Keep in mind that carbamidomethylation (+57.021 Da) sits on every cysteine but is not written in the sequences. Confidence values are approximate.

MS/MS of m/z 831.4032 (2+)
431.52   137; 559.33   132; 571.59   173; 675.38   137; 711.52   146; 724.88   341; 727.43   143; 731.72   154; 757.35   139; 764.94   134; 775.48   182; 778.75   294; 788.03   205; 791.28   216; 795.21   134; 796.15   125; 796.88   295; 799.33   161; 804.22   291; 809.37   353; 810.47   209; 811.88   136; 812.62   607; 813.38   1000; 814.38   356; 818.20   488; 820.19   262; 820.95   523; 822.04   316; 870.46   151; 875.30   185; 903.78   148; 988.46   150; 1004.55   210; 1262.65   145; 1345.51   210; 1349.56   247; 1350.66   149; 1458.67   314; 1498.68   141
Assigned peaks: 724.88: y13^2+, 1458.67: b13, 1349.56: y12, 1004.55: y9, 1345.51: b12, 775.48: y7, 870.46: b8-17, 988.46: b9, 1350.66: y12 M+1, 1262.65: y11, 1498.68: b14-17, 757.35: y7-18, 675.38: y12^2+, 559.33: y5
Top hit: NVVSEETQTDQNLGK (confidence 99%)
Elemental formula: C67H112N20O29
Calculated mass: 1660.7904 Da
Mass error: +0.9 ppm
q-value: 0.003
Source protein: Uncharacterized protein (KP509_07G019100, A0A8T2UCG8)
Residues: 2982-2996
Organism: Ceratopteris richardii
Observed mass: 1660.792 Da

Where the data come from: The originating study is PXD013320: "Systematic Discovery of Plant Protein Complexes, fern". Sample from Ceratopteris richardii. Experimental condition: run type: fraction series; material: frond extract; extract: native extract, size exclusion chromatography. The protein sample was treated with trypsin for digestion. Instrument for these spectra: Orbitrap Fusion. MS2 resolution: low (0.5 m/z tolerance).